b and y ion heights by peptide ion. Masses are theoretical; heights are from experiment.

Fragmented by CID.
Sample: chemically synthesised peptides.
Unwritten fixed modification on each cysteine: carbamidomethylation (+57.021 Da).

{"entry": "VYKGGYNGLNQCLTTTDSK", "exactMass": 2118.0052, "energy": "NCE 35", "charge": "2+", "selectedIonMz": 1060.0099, "mz_values": [349.1718, 391.2340, 448.2554, 450.2195, 505.2769, 533.7695, 551.2672, 597.7988, 640.8112, 652.3148, 668.3402, 669.3219, 726.3434, 765.3989, 782.3832, 784.8799, 835.4037, 836.3858, 839.4046, 864.8965, 885.9276, 925.4295, 928.9440, 943.4411, 952.4887, 986.9571, 1010.4756, 1066.5316, 1167.5310, 1194.5902, 1280.6151, 1337.6366, 1354.6208, 1451.6794, 1467.7050, 1568.7526, 1614.7428, 1669.8003, 1671.7643, 1728.7858, 1770.8479, 1856.8807, 1885.8749], "intensity_values": [500, 200, 500, 1000, 400, 400, 2000, 100, 300, 3401, 1500, 400, 300, 2200, 1400, 300, 200, 300, 500, 700, 200, 3301, 10000, 1500, 1500, 400, 2800, 400, 5000, 1500, 1300, 8799, 700, 3201, 2300, 1400, 600, 800, 1000, 3999, 500, 100, 3201], "assignment": ["y3", "b3", "b4", "y4", "b5", "b10(2+)", "y5", "b11(2+)", "y11(2+)", "y6", "b6", "y12(2+)", "y13(2+)", "y7", "b7", "b14(2+)", "b15(2+)", "y15(2+)", "b8", "y16(2+)", "b16(2+)", "y8", "y17(2+)", "b17(2+)", "b9", "b18(2+)", "y18(2+)", "b10", "y10", "b11", "y11", "y12", "b12", "y13", "b13", "b14", "y14", "b15", "y15", "y16", "b16", "y17", "b17"]}

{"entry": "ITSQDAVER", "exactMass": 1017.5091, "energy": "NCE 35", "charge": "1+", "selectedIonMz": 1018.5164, "mz_values": [304.1616, 403.2299, 430.2296, 474.2671, 545.2566, 589.2940, 616.2937, 715.3621, 717.3526, 804.3846, 844.4047, 905.4323], "intensity_values": [200, 200, 100, 10000, 200, 600, 300, 400, 300, 700, 200, 400], "assignment": ["y2", "y3", "b4", "y4", "b5", "y5", "b6", "b7", "y6", "y7", "b8", "y8"]}

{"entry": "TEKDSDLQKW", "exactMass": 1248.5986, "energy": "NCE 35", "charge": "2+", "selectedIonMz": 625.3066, "mz_values": [205.0972, 231.0975, 333.1921, 359.1925, 395.1849, 446.2140, 459.2142, 461.2507, 474.2195, 510.2614, 523.2617, 561.2515, 574.3348, 676.2784, 689.3617, 776.3937, 789.3625, 891.4207, 917.4211, 1019.5156, 1045.5160], "intensity_values": [1400, 1100, 4199, 600, 200, 800, 200, 700, 2900, 10000, 1700, 1899, 5000, 5200, 1000, 3501, 2500, 5498, 8999, 3501, 4900], "assignment": ["y1", "b2", "y2", "b3", "b7(2+)", "y7(2+)", "b8(2+)", "y3", "b4", "y8(2+)", "b9(2+)", "b5", "y4", "b6", "y5", "y6", "b7", "y7", "b8", "y8", "b9"]}

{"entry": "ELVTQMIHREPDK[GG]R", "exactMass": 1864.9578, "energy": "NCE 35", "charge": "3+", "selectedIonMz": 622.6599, "mz_values": [243.1339, 315.1719, 342.2024, 417.2568, 443.2500, 457.7438, 526.2732, 532.2838, 554.8002, 571.3086, 582.8152, 629.3365, 648.3355, 667.8479, 702.3491, 712.3648, 725.3614, 758.3792, 762.8886, 812.4229, 815.4332, 846.4303, 868.9648, 952.4921, 1108.5931], "intensity_values": [800, 200, 200, 10000, 100, 3201, 4399, 100, 1000, 100, 2300, 1700, 3401, 200, 100, 2300, 3701, 600, 8799, 5601, 100, 200, 200, 300, 500], "assignment": ["b2", "y4(2+)", "b3", "y2", "b4", "y6(2+)", "y7(2+)", "y3", "b9(2+)", "b5", "y8(2+)", "y4", "y9(2+)", "b11(2+)", "b6", "y10(2+)", "b12(2+)", "y5", "y11(2+)", "y12(2+)", "b7", "b13(2+)", "y13(2+)", "b8", "b9"]}

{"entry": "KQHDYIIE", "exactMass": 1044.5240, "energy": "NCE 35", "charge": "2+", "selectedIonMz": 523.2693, "mz_values": [257.1608, 261.1445, 374.2286, 393.2007, 394.2197, 449.7427, 459.2218, 509.2467, 537.2919, 672.3100, 785.3940, 789.3777, 898.4781], "intensity_values": [100, 1400, 100, 1400, 300, 10000, 300, 600, 200, 400, 3000, 300, 1000], "assignment": ["b2", "y2", "y3", "b6(2+)", "b3", "b7(2+)", "y7(2+)", "b4", "y4", "b5", "b6", "y6", "b7"]}

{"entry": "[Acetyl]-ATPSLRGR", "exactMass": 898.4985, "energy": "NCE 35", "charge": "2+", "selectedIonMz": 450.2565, "mz_values": [175.1190, 215.1026, 232.1404, 251.1664, 294.6824, 312.1554, 334.6899, 343.2088, 363.2007, 388.2415, 393.7327, 399.1874, 501.3256, 512.2715, 588.3576, 668.3726, 685.4104, 725.3940], "intensity_values": [500, 900, 1000, 300, 300, 200, 7900, 10000, 1300, 200, 2400, 100, 200, 100, 600, 5698, 2400, 900], "assignment": ["y1", "b2", "y2", "y4(2+)", "y5(2+)", "b3", "b6(2+)", "y6(2+)", "b7(2+)", "y3", "y7(2+)", "b4", "y4", "b5", "y5", "b6", "y6", "b7"]}